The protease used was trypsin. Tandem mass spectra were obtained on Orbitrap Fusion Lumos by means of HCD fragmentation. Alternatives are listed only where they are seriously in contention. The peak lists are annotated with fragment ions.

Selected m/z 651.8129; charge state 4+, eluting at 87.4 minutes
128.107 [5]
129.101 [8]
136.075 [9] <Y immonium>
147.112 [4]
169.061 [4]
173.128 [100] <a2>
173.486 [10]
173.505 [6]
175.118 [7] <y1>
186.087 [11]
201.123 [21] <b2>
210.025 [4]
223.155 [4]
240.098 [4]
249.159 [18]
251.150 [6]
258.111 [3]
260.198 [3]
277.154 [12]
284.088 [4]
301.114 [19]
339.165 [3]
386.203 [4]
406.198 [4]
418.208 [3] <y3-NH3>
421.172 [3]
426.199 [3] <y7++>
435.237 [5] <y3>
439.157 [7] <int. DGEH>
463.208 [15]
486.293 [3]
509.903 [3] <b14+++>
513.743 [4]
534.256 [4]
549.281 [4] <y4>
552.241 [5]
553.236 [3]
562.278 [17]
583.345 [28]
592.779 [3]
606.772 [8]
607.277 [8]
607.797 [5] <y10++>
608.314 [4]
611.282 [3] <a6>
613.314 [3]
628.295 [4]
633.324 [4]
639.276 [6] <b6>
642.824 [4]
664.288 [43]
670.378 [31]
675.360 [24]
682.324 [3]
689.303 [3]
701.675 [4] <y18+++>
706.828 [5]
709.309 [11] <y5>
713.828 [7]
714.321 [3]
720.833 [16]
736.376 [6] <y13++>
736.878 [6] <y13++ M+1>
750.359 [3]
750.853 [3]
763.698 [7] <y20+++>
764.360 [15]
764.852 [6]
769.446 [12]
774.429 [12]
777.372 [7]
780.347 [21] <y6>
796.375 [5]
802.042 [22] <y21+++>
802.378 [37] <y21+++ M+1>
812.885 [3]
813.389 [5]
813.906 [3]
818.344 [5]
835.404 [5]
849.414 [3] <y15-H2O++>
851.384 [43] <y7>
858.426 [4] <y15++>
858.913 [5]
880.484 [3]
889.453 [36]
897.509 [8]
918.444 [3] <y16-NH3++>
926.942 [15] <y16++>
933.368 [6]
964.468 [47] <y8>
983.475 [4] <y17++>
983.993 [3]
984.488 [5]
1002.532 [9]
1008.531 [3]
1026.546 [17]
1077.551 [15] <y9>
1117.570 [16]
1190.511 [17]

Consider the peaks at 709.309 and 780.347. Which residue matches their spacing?
Measured gap 71.038 versus residue mass 71.037: a match to alanine (A).

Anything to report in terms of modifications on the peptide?
Yes, this peptide has carbamidomethylation on C19.

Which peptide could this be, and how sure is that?
TVDGEHLHEDSGLHIIAAC[Carbamidomethyl]NPYR - secure, 99%
Another precursor seems to contribute: GQDIDVLVC[Carbamidomethyl]QR, 2+, precursor 651.83. Ions: 186.087 -> b2 | 301.114 -> b3 | 463.208 -> y3 | 562.278 -> y4 | 628.295 -> b6 | 675.360 -> y5 | 774.429 -> y6 | 889.453 -> y7 | 1117.570 -> y9